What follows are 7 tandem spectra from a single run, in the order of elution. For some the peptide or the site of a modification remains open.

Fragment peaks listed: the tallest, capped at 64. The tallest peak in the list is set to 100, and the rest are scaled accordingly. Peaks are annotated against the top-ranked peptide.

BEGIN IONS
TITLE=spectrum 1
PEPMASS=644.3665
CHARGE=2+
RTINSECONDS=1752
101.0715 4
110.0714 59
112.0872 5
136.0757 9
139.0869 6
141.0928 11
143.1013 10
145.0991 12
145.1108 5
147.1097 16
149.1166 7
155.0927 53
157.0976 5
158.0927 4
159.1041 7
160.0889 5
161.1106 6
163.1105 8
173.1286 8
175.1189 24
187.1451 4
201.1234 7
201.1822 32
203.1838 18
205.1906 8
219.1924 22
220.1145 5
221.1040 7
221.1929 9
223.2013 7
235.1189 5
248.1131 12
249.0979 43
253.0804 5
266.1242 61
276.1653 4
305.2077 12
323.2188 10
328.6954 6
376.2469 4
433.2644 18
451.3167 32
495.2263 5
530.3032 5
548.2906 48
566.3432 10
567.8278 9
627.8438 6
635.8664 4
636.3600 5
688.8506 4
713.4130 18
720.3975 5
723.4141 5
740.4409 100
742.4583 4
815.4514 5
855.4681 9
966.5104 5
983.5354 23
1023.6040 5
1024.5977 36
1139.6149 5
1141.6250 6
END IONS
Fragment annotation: {"175.1189": "y1 +R", "530.3032": "y5", "740.4409": "y7 +PL", "855.4681": "y8 +D", "433.2644": "b1 +[+304.2054]-Q", "548.2906": "b2 +D", "815.4514": "b5 +PLG", "158.0927": "y1-17", "723.4141": "y7-17", "101.0715": "imm. Q", "112.0872": "imm. R-17"}
Best hit: [+304.2054]-QDPLGIQGR
Confidence: 98%
Matched intensity: 25% | Backbone bonds with an ion: 5 of 8 | Source protein: Alpha-galactosidase (C7M84_008819, A0A3R7M4M2)

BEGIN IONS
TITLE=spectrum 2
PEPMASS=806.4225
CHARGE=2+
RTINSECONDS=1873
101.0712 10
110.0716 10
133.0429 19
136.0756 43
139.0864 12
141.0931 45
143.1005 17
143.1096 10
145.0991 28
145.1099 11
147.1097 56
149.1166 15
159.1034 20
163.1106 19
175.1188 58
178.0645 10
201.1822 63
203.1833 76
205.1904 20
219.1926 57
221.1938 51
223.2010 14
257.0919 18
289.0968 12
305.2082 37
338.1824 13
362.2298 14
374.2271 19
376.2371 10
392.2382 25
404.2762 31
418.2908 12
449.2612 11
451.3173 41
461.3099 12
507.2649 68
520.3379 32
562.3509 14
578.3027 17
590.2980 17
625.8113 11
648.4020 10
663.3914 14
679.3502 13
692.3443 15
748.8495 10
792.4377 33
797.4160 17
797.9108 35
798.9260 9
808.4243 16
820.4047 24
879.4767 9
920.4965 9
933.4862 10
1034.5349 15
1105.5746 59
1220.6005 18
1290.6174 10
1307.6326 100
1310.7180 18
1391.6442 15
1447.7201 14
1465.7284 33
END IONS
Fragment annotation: {"175.1188": "y1 +R", "338.1824": "y2 +Y", "679.3502": "y5 +NNL", "792.4377": "y6 +I", "920.4965": "y7 +Q", "1034.5349": "y8 +N", "1105.5746": "y9 +A", "1220.6005": "y10 +D", "392.2382": "b1 +[+304.2054]-S", "507.2649": "b2 +D", "578.3027": "b3 +A", "692.3443": "b4 +N", "820.4047": "b5 +Q", "933.4862": "b6 +I", "797.4160": "parent-18(2+)", "797.9108": "parent-17(2+)", "101.0712": "imm. Q", "136.0756": "imm. Y"}
Best hit: [+304.2054]-SDANQINNLYR
Confidence: 99%
Matched intensity: 30% | Backbone bonds with an ion: 8 of 10

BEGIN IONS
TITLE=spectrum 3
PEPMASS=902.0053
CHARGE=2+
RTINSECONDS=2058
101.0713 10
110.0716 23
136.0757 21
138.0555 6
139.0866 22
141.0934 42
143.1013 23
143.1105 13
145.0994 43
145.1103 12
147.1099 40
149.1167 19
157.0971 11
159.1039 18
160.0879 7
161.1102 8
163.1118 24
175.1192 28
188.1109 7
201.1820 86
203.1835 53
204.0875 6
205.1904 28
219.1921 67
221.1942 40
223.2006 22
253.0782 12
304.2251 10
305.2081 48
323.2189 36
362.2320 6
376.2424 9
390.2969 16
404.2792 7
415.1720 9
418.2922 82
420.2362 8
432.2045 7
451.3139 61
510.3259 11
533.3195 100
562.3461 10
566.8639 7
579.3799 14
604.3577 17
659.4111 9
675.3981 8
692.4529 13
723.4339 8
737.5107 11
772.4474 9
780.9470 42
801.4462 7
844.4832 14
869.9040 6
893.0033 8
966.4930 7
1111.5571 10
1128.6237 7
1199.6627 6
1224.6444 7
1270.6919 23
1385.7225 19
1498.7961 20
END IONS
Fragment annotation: {"451.3139": "y1 +K[+304.2054]", "579.3799": "y2 +Q", "692.4529": "y3 +L", "1128.6237": "y7", "1199.6627": "y8 +A", "1270.6919": "y9 +A", "1385.7225": "y10 +N[+0.9840]", "418.2922": "b1 +[+304.2054]-I", "533.3195": "b2 +N[+0.9840]", "604.3577": "b3 +A", "675.3981": "b4 +A", "1111.5571": "b8", "1224.6444": "b9 +L", "562.3461": "y2-17", "801.4462": "b6-18", "390.2969": "a1", "893.0033": "parent-18(2+)", "101.0713": "imm. Q", "136.0757": "imm. Y"}
Best hit: [+304.2054]-IN[+0.9840]AAGSYELQK[+304.2054]
Confidence: 99%
Matched intensity: 32% | Backbone bonds with an ion: 7 of 10

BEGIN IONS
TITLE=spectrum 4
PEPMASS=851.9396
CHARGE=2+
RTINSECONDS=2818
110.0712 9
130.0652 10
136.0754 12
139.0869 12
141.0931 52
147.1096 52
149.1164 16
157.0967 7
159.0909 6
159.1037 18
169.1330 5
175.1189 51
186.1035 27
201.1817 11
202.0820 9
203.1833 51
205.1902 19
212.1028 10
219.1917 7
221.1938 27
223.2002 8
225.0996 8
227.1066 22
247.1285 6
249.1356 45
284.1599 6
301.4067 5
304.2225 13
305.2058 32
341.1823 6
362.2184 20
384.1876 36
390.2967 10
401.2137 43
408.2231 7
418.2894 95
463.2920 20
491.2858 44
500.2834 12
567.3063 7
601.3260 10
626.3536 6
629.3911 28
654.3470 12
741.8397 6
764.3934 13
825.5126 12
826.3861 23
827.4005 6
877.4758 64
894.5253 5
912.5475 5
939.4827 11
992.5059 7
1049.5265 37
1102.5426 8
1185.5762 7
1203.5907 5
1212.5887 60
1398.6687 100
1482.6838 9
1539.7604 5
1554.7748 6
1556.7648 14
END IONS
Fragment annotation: {"175.1189": "y1 +R", "401.2137": "y3 +PE", "500.2834": "y4 +V", "601.3260": "y5 +T", "764.3934": "y6 +Y", "877.4758": "y7 +L", "992.5059": "y8 +D", "1049.5265": "y9 +G", "1212.5887": "y10 +Y", "491.2858": "b1 +[+304.2054]-W", "654.3470": "b2 +Y", "939.4827": "b5 +GDL", "1102.5426": "b6 +Y", "1203.5907": "b7 +T", "384.1876": "y3-17", "1185.5762": "b7-18", "463.2920": "a1", "626.3536": "a2", "136.0754": "imm. Y", "159.0909": "imm. W"}
Best hit: [+304.2054]-WYGDLYTVPER
Confidence: 99%
Matched intensity: 35% | Backbone bonds with an ion: 9 of 10 | Source protein: Glucosylceramidase (C7M84_005259, A0A423TIA5)

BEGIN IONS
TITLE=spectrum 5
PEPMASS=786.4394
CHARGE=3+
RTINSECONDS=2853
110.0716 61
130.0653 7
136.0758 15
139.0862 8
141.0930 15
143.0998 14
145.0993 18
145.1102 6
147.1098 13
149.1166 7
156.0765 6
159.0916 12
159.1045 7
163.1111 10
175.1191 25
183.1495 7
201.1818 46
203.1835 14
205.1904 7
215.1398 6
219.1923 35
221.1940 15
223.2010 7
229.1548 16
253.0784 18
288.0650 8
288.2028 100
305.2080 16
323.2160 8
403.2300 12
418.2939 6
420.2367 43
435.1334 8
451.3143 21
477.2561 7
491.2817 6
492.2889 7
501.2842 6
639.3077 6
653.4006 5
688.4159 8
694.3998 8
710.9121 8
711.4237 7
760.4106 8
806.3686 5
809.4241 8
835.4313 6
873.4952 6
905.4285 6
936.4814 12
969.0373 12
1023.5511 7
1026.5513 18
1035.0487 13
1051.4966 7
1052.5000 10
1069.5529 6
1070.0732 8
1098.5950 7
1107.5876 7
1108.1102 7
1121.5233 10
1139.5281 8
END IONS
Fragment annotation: {"175.1191": "y1 +R", "288.2028": "y2 +L", "403.2300": "y3 +D", "835.4313": "y7", "936.4814": "y8 +T", "1051.4966": "y9 +D", "969.0373": "y15(2+)", "420.2367": "b1 +[+304.2054]-D", "477.2561": "b2 +G", "760.4106": "b5 +PSV", "873.4952": "b6 +I", "653.4006": "b7(2+) +K[+304.2054]", "710.9121": "b8(2+) +D", "1035.0487": "b14(2+)", "1026.5513": "b14-17(2+)", "1052.5000": "y9 13C"}
Best hit: [+304.2054]-DGPSVIK[+304.2054]DTGFLDDLR picked at isotope +1
Confidence: 99%
Matched intensity: 34% | Backbone bonds with an ion: 10 of 15 | Source protein: Arginase (C7M84_009428, A0A423T6Y9)

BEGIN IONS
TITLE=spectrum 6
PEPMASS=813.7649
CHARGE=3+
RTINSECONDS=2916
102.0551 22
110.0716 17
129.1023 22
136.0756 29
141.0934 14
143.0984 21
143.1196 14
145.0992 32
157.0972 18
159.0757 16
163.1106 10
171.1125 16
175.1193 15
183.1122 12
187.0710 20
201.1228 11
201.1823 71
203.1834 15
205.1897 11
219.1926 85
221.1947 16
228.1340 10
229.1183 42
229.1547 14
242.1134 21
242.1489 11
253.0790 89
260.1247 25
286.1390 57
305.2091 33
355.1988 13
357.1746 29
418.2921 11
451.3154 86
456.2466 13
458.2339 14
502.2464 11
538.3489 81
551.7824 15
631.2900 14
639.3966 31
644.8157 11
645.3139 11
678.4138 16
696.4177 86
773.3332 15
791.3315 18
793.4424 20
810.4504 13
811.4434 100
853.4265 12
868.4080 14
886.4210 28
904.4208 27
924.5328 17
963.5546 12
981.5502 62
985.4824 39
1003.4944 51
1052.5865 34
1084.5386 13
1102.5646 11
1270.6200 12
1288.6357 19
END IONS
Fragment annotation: {"451.3154": "y1 +K[+304.2054]", "538.3489": "y2 +S", "639.3966": "y3 +T", "696.4177": "y4 +G", "811.4434": "y5 +D", "924.5328": "y6 +L", "981.5502": "y7 +G", "1052.5865": "y8 +A", "159.0757": "b2 +TG", "260.1247": "b3 +T", "791.3315": "b8", "904.4208": "b9 +L", "1003.4944": "b10 +V", "1102.5646": "b11 +V", "1288.6357": "b13 +EG", "678.4138": "y4-18", "793.4424": "y5-18", "963.5546": "y7-18", "242.1134": "b3-18", "355.1988": "b4-18", "456.2466": "b5-18", "773.3332": "b8-18", "886.4210": "b9-18", "985.4824": "b10-18", "1084.5386": "b11-18", "1270.6200": "b13-18", "129.1023": "int. GV-28", "157.0972": "int. GV", "171.1125": "int. VA", "187.0710": "int. EG", "201.1228": "int. DL-28", "228.1340": "int. GVA", "229.1183": "int. DL", "242.1489": "int. AGL", "286.1390": "int. VEG", "357.1746": "int. EGVA", "102.0551": "imm. E", "305.2091": "whole tag"}
Best hit: TGTLTSDDLVVEGVAGLDGTSK[+304.2054]
Confidence: 99%
Matched intensity: 66% | Backbone bonds with an ion: 15 of 21 | Source protein: Endoplasmic reticulum transmembrane helix translocase (C7M84_010866, A0A423T2X6)

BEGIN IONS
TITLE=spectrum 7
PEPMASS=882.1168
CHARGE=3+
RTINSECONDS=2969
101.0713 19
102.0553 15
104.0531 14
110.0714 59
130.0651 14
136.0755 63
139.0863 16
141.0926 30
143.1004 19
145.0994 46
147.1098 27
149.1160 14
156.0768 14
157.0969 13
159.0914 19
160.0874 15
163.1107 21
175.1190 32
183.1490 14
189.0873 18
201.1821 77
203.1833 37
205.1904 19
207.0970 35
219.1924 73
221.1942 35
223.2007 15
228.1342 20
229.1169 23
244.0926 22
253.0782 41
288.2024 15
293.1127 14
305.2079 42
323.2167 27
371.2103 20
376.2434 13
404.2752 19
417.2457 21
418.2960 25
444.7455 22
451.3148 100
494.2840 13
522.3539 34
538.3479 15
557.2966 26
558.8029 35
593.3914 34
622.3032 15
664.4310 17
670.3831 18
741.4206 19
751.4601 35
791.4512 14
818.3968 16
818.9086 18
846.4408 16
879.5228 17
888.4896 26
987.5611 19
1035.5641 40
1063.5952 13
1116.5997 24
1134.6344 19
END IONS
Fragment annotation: {"175.1190": "y1 +R", "288.2024": "y2 +L", "417.2457": "y3 +E", "846.4408": "y7", "418.2960": "b1 +[+304.2054]-I", "1035.5641": "b7", "1134.6344": "b8 +V", "101.0713": "imm. Q", "102.0553": "imm. E", "136.0755": "imm. Y"}
Best hit: [+304.2054]-ISQSSIDVIETGTYSNLN[+0.9840]ELR
Confidence: 45%
Alternative assignments: [+304.2054]-ISQSSIDVIETGTYSN[+0.9840]LNELR, probability 10%
The peaks do not settle the modification site.

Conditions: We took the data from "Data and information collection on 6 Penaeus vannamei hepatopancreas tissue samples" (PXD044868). Species of origin: Penaeus vannamei. Conditions of this sample: material: hepatopancreas; treatment: white spot syndrome virus infection; time: 12 h post infection. The digest was prepared with trypsin. Acquisition was done on Q Exactive HF.